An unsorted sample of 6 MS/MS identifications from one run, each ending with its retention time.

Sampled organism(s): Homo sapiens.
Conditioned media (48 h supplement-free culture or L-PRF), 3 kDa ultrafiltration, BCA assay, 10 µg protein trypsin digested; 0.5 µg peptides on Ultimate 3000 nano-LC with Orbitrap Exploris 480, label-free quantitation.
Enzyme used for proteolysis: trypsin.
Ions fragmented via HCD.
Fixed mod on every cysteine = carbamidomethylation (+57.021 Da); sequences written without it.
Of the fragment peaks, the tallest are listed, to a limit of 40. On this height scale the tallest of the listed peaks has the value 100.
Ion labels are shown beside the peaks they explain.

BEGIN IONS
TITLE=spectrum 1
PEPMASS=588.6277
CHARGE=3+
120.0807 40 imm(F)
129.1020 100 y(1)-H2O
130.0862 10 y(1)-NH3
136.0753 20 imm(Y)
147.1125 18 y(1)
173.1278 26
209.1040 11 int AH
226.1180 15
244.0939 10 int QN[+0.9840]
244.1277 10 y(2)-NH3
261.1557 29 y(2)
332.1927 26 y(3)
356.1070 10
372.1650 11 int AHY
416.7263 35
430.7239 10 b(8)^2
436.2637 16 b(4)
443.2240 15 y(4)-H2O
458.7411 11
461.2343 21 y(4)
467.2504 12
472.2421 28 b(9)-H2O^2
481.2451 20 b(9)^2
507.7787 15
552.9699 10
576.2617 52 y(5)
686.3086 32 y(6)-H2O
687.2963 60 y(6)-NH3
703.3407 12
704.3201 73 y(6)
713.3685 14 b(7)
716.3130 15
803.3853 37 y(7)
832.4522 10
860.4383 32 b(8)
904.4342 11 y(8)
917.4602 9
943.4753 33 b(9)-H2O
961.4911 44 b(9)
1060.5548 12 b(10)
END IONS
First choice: VKAHYGGFTVQN[+0.9840]EANK [very high, 98%]
tR = 27.8 min

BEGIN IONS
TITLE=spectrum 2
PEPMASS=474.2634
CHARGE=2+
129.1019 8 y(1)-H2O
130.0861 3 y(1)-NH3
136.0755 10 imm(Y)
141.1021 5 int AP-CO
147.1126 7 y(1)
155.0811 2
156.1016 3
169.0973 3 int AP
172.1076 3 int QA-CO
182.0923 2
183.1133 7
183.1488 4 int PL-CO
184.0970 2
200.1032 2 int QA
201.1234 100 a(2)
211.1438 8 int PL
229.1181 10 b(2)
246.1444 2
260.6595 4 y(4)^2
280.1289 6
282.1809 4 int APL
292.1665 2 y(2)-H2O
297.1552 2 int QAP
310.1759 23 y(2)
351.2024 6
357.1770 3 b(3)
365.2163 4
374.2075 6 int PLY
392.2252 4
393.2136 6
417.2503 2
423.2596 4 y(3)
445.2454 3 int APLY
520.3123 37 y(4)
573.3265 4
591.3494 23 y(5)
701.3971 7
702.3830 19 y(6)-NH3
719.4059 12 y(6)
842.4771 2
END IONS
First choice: DLQAPLYK [very high, 99%]
tR = 52.8 min

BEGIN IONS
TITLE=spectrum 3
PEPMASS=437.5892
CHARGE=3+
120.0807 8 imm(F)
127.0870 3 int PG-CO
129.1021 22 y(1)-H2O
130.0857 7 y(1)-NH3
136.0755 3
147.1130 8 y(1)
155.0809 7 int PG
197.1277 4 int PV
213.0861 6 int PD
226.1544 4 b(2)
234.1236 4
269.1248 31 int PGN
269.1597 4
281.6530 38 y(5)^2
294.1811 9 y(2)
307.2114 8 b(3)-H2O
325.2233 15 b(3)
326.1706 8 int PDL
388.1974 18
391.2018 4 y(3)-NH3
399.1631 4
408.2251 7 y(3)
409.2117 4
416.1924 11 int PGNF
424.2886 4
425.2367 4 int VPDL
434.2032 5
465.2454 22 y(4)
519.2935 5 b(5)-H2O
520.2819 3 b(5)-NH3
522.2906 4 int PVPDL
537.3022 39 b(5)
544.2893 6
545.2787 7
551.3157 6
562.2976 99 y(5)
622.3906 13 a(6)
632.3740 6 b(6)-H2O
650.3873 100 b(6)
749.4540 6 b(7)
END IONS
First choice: KPVPDLVPGNFK [very high, 99%]
tR = 54.6 min

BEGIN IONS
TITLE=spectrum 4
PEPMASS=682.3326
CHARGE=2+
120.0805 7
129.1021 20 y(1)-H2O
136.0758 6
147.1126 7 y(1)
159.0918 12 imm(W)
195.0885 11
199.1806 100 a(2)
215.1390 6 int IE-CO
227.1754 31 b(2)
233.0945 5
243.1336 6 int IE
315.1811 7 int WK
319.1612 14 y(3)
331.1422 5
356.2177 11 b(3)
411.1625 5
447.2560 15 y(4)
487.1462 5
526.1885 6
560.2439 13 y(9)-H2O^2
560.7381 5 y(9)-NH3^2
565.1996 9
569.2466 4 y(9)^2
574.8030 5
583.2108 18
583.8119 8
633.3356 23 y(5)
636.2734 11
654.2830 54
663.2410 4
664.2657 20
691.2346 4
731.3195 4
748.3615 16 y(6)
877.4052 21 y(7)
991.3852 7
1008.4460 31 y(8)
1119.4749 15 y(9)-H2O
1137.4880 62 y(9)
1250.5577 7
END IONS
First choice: LIEMEDWKGDK [very high, 99%]
tR = 86.8 min

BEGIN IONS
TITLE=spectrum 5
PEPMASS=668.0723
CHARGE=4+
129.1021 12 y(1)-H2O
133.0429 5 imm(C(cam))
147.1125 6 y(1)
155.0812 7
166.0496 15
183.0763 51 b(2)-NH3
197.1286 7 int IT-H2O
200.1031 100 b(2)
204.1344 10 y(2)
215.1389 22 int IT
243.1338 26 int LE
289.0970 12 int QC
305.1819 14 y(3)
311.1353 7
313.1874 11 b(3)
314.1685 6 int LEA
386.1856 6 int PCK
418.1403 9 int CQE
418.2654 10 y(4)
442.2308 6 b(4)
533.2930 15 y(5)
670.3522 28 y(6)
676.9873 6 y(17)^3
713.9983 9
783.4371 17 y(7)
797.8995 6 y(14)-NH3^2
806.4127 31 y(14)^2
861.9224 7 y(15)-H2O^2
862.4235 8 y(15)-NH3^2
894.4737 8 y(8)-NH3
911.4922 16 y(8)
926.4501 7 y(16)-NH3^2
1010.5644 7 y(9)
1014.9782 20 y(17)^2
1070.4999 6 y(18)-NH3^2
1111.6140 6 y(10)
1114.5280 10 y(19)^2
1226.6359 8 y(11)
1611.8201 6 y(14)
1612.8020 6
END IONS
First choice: AQLEAQCQEPCKDTVQIHDITGK [very high, 99%]
tR = 45.0 min

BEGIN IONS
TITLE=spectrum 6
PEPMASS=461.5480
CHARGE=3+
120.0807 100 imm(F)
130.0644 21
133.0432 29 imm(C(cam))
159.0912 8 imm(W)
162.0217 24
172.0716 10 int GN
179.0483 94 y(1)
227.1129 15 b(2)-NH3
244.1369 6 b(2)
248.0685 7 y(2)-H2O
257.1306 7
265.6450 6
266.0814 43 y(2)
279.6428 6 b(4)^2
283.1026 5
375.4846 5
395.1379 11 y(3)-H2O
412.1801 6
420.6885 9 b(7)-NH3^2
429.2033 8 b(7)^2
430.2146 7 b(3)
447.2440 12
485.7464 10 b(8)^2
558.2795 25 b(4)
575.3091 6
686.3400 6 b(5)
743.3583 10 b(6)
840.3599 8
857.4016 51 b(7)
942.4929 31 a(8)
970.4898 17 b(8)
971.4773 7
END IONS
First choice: SRWQQGNIFSC [very high, 99%]
tR = 66.5 min